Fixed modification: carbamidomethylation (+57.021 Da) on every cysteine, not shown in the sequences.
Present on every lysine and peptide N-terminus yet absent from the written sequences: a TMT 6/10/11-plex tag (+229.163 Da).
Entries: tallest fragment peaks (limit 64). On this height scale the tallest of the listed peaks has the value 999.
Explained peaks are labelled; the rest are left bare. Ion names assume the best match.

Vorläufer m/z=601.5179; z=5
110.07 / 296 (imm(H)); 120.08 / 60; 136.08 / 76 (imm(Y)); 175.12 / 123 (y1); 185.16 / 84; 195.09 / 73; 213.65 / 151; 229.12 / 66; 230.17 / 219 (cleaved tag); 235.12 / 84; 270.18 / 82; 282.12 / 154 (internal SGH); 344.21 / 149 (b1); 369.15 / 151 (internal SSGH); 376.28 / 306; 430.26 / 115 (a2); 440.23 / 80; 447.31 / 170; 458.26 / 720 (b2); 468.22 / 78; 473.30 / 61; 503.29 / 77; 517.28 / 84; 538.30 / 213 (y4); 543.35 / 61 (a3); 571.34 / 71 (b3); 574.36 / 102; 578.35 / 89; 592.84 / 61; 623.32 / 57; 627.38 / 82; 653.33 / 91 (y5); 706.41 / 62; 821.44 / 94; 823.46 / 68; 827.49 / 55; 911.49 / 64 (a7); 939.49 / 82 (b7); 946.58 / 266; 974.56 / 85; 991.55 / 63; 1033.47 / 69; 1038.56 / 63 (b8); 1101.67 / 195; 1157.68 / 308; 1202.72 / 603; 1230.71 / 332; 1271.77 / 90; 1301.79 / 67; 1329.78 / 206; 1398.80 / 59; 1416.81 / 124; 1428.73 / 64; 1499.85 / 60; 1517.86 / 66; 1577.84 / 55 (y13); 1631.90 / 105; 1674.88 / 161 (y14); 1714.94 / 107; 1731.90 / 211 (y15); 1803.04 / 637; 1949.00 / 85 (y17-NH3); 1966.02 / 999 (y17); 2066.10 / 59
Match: NNISSGHVPHGPLTRPSEQLDYLSR
Estimated confidence: strong
Modified residues: only the fixed ones
Formula: C127[13C]4H208N39[15N]O41
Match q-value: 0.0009
Source protein: Double-stranded RNA-binding protein Staufen homolog 1 (STAU1, O95793)
Organism: Homo sapiens
Precursor neutral mass: 3002.553 Da
Order taken from the database: S4-H7, P9-H10, L13-L20, Y22-S24

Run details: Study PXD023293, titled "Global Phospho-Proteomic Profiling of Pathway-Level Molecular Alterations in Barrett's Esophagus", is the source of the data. Taxon: Homo sapiens. Sample details: material: esophageal biopsy; multiplexed: Barrett's esophagus, paired adjacent normal and non-Barrett's control biopsies. Proteolysis: trypsin. For these measurements the instrument was Q Exactive HF-X. The peak lists were processed by MaxQuant, which moves fragments of known charge to their 1+ m/z.